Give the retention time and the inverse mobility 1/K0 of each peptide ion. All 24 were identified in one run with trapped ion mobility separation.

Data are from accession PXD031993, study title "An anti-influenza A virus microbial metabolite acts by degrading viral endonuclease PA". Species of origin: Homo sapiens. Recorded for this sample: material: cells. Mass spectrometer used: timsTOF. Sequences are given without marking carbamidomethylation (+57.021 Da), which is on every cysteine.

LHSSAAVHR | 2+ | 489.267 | 6.2 min | 0.860
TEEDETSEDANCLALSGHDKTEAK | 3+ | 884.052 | 18.3 min | 1.001
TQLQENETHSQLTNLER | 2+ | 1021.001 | 24.4 min | 1.195
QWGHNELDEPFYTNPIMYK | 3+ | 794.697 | 61.8 min | 0.933
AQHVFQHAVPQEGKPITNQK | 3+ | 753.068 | 13.3 min | 0.945
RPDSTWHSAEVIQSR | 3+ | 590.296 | 19.1 min | 0.831
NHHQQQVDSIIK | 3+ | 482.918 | 10.3 min | 0.770
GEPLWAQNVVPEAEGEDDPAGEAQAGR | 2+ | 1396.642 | 57.8 min | 1.344
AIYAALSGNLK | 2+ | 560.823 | 41.8 min | 0.906
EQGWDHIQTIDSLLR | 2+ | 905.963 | 64.2 min | 1.125
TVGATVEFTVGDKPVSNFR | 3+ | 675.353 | 47.0 min | 0.944
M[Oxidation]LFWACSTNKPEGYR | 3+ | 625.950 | 39.5 min | 0.828
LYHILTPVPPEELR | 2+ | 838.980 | 53.7 min | 1.116
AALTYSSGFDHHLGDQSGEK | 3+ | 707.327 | 26.4 min | 0.937
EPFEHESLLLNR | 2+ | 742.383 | 41.0 min | 1.032
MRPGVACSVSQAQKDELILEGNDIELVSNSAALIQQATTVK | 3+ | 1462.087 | 81.4 min | 1.316
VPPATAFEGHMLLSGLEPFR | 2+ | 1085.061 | 76.7 min | 1.321
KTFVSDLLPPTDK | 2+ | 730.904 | 47.4 min | 1.031
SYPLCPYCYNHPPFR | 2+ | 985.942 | 46.3 min | 1.158
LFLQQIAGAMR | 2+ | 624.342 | 66.5 min | 0.936
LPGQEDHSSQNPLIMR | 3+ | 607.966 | 32.5 min | 0.840
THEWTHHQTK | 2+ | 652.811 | 3.7 min | 0.925
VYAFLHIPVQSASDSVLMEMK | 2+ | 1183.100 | 77.1 min | 1.320
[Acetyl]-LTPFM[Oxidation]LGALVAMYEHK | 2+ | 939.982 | 88.3 min | 1.254